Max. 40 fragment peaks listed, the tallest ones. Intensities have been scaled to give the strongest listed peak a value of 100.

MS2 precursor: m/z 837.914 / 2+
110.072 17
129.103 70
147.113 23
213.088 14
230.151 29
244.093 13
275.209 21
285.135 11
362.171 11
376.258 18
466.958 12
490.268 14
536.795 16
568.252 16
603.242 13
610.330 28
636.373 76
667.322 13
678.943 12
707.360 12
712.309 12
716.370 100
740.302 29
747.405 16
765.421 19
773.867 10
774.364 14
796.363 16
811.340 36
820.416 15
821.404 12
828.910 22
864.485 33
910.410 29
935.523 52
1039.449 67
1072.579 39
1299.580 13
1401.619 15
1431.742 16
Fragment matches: {"y12++": 716.370, "y5+": 636.373, "y1-H2O+": 129.103, "b10+": 1039.449, "y8+": 935.523, "y9+": 1072.579, "b8+": 811.340, "y7+": 864.485, "internal-TK": 230.151, "b9+": 910.410, "b7+": 740.302, "y10++": 610.330, "y1+": 147.113, "precursor-H2O++": 828.910, "y2+": 275.209, "y6+": 765.421, "y3+": 376.258, "imm. H": 110.072, "y12+": 1431.742, "internal-PDFHA": 568.252, "y6-H2O+": 747.405, "y9++": 536.795, "internal-PD": 213.088, "internal-PYTK": 490.268, "b6+": 603.242, "b3+": 244.093, "b12+": 1299.580, "internal-PDFHAV": 667.322, "y12-H2O++": 707.360, "a7+": 712.309, "internal-FH": 285.135, "internal-PYT": 362.171}
Likeliest peptide: GGEPDFHAVEPYTKK
Confidence in the match: confident
Mods: none; Elemental formula: C76H111N19O24; Monoisotopic mass: 1673.8049 Da; Matched intensity: 89%; Bonds covered: 10 of 14; Protein: Signal transducer and activator of transcription 1-alpha/beta (STAT1, P42224); Position in protein: 623-637

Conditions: The sample was taken from Homo sapiens. Fragmentation was done with HCD.